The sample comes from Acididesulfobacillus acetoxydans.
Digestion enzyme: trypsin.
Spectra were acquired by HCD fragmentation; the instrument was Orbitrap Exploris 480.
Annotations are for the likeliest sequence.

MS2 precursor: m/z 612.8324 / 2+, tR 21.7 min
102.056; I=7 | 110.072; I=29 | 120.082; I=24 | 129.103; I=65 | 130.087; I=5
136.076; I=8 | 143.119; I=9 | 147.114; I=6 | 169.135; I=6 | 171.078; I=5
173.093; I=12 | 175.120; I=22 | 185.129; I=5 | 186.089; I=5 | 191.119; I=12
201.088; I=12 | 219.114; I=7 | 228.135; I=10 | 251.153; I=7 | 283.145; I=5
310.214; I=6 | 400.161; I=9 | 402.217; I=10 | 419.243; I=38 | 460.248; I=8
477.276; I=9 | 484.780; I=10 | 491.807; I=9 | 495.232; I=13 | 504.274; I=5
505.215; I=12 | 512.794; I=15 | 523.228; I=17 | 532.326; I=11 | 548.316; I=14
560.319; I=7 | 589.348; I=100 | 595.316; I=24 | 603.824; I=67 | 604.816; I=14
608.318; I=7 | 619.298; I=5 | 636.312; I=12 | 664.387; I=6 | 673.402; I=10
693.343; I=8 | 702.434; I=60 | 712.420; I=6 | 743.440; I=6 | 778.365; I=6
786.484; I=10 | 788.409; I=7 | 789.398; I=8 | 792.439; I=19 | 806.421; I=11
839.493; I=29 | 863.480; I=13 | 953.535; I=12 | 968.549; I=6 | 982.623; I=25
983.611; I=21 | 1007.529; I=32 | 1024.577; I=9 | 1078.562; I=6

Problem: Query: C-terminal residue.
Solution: Arginine, symbol R.

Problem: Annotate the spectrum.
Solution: 175.120 [y1], 419.243 [y3], 532.326 [y4], 589.348 [y5], 702.434 [y6], 839.493 [y7], 953.535 [y8], 477.276 [y8^2], 1024.577 [y9], 512.794 [y9^2], 548.316 [y10^2], 201.088 [b2], 523.228 [b5], 636.312 [b6], 693.343 [b7], 806.421 [b8], 402.217 [y3-17], 504.274 [y9-17^2], 505.215 [b5-18], 788.409 [b8-18], 789.398 [b8-17], 102.056 [a1], 173.093 [a2], 495.232 [a5], 608.318 [a6], 603.824 [p-18^2], 186.089 [int(AN)], 251.153 [int(HL)], 110.072 [Imm-H], 120.082 [Imm-F]

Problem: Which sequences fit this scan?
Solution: EAANHLGLPFR
Confidence: 99%

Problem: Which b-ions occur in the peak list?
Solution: b2, b5, b6, b7 and b8.

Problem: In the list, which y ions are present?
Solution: y1, y3, y4, y5, y6, y7, y8, y9 and y10.

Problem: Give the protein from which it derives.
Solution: Cobalamin biosynthesis protein CbiG (DEACI_2576, A0A8S0Y3B3), residues 354 to 364.

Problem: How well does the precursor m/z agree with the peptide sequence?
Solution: The mass error is +7.5 ppm, as the calculated m/z is 612.8278.